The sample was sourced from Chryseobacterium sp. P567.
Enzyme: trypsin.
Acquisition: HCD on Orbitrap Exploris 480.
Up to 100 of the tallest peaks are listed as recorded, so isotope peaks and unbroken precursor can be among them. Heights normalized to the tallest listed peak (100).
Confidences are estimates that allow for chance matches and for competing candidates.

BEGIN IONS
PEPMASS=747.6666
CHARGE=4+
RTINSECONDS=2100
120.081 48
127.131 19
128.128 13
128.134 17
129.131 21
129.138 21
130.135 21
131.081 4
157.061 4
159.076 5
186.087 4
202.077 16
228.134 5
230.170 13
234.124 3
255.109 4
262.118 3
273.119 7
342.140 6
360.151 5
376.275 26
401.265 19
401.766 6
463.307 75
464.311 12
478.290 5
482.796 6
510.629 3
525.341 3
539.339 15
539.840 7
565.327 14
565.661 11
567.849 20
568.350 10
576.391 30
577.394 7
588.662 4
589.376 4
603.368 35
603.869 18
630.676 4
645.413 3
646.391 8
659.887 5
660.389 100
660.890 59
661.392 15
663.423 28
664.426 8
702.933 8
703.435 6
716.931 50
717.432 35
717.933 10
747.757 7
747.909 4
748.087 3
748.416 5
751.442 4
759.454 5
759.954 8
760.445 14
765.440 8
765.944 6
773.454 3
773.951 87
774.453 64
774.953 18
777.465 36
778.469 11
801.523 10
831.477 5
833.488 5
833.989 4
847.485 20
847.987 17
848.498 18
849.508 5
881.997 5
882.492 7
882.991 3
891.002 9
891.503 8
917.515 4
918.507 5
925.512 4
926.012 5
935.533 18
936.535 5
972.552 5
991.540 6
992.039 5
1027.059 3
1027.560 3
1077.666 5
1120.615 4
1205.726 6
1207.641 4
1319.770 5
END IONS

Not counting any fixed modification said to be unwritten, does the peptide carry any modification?
Modified: yes (a TMT 6/10/11-plex tag on the N-terminus, a TMT 6/10/11-plex tag on K1 and a TMT 6/10/11-plex tag on K23).

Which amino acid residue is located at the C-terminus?
Residue: lysine (K).

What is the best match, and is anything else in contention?
[TMT6plex]-K[TMT6plex]VDYLGANLNFSSGGASANSLSK[TMT6plex]
Estimated probability: 0.99

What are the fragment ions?
376.275 (y1+) | 463.307 (y2+) | 576.391 (y3+) | 663.423 (y4+) | 777.465 (y5+) | 935.533 (y7+) | 1120.615 (y10+) | 1207.641 (y11+) | 801.523 (b3+) | 401.265 (b3++) | 482.796 (b4++) | 1077.666 (b5+) | 539.339 (b5++) | 567.849 (b6++) | 1205.726 (b7+) | 603.368 (b7++) | 1319.770 (b8+) | 660.389 (b8++) | 716.931 (b9++) | 773.951 (b10++) | 847.485 (b11++) | 891.002 (b12++) | 991.540 (b15++) | 1027.059 (b16++) | 645.413 (y4-H2O+) | 646.391 (y4-NH3+) | 759.454 (y5-H2O+) | 760.445 (y5-NH3+) | 831.477 (y6-NH3+) | 918.507 (y7-NH3+) | 765.440 (b10-NH3++) | 881.997 (b12-H2O++) | 882.492 (b12-NH3++) | 925.512 (b13-H2O++) | 926.012 (b13-NH3++) | 131.081 (AS-CO internal) | 159.076 (AS internal) | 186.087 (AN internal) | 228.134 (NL internal) | 234.124 (NF-CO internal) | 255.109 (SAN-H2O internal) | 262.118 (NF internal) | 273.119 (SAN internal) | 360.151 (SANS internal) | 120.081 (imm(F)) | 230.170 (cleaved tag) | 127.131 (tag reporter) | 128.128 (tag reporter) | 128.134 (tag reporter) | 129.131 (tag reporter) | 129.138 (tag reporter) | 130.135 (tag reporter) | 401.766 (b3++ iso1) | 464.311 (y2+ iso1) | 539.840 (b5++ iso1) | 568.350 (b6++ iso1) | 577.394 (y3+ iso1) | 603.869 (b7++ iso1) | 660.890 (b8++ iso1) | 661.392 (b8++ iso2) | 664.426 (y4+ iso1) | 717.432 (b9++ iso1) | 717.933 (b9++ iso2) | 765.944 (b10-NH3++ iso1) | 774.453 (b10++ iso1) | 774.953 (b10++ iso2) | 778.469 (y5+ iso1) | 847.987 (b11++ iso1) | 882.991 (b12-NH3++ iso1) | 891.503 (b12++ iso1) | 936.535 (y7+ iso1) | 992.039 (b15++ iso1) | 1027.560 (b16++ iso1)